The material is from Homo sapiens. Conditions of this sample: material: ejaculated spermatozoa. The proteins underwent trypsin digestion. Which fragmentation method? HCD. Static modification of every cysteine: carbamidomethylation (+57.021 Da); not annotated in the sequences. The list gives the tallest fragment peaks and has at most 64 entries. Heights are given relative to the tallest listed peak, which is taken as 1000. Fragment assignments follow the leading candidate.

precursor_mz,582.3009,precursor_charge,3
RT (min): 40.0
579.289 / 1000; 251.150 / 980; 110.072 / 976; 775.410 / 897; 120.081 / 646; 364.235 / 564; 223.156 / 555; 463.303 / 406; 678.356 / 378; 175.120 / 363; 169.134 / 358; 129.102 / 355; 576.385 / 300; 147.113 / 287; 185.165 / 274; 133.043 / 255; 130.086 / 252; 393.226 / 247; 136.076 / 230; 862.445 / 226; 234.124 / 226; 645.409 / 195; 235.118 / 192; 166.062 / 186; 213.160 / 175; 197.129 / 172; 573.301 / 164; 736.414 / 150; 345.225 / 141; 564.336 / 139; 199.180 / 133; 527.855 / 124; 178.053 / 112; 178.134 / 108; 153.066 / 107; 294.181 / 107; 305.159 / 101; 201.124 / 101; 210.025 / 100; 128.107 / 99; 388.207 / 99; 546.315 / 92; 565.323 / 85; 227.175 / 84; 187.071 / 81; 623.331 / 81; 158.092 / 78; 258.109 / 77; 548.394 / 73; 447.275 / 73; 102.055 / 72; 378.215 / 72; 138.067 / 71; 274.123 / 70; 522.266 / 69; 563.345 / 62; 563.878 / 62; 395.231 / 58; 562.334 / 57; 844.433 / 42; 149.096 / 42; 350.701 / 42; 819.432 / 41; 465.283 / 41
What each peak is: 175.120 is y_1, 393.226 is y_3, 522.266 is y_4, 579.289 is y_5, 678.356 is y_6, 775.410 is y_7, 388.207 is y_7^2+, 862.445 is y_8, 251.150 is b_2, 364.235 is b_3, 463.303 is b_4, 576.385 is b_5, 736.414 is b_6, 158.092 is y_1-17, 305.159 is y_2-17, 844.433 is y_8-18, 223.156 is a_2, 548.394 is a_5, 169.134 is int. PV-28, 185.165 is int. IV-28, 187.071 is int. GE, 197.129 is int. PV, 213.160 is int. IV, 258.109 is int. GEA, 274.123 is int. LC, 102.055 is Imm-E, 110.072 is Imm-H, 120.081 is Imm-F, 133.043 is Imm-C(cam)
Putative peptide: LHIVLCM[Oxidation]SPVGEAFR (confident)
Modifications: oxidation on M7
Molecular formula: C77H125N21O21S2
Theoretical neutral mass: 1743.8800 Da
Explained intensity: 69%
Source protein: Dynein axonemal heavy chain 6 (DNAH6, Q9C0G6)
Order not shown by the fragments: L1-H2, A13-F14